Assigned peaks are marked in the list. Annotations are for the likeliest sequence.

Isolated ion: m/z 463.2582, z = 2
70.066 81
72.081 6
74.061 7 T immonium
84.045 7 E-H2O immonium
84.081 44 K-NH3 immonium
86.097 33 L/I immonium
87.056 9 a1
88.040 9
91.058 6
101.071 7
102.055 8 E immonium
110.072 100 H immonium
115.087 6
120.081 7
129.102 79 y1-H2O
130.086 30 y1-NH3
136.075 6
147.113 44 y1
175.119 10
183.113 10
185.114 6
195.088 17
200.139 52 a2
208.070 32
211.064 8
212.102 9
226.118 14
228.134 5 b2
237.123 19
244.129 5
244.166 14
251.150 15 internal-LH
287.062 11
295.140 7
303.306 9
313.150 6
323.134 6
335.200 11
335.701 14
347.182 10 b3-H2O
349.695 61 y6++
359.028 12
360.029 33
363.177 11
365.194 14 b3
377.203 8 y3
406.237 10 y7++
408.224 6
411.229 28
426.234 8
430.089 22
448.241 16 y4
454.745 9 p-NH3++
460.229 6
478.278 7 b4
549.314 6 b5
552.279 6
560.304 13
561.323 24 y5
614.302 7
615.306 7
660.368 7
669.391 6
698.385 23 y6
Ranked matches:
- NLHLATEK: confident
Elemental formula: C40H68N12O13
Cleavages seen: 6 of 7
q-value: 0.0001
Protein's organism: Mus musculus
Measured neutral mass: 924.502 Da

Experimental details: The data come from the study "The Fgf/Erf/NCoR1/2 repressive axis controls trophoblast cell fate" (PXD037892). Derived from Mus musculus. Sample conditions: strain: TSGFP trophoblast stem cell line; material: trophoblast stem cells; genotype: Tbl1x-3xFlag overexpression; treatment: PD0325901; dose: 3 µM; extract: anti-FLAG co-immunoprecipitation of nuclear extract, on-bead digest; method: Q Exactive HF. Proteins were proteolysed with trypsin. Tandem mass spectra were obtained by HCD.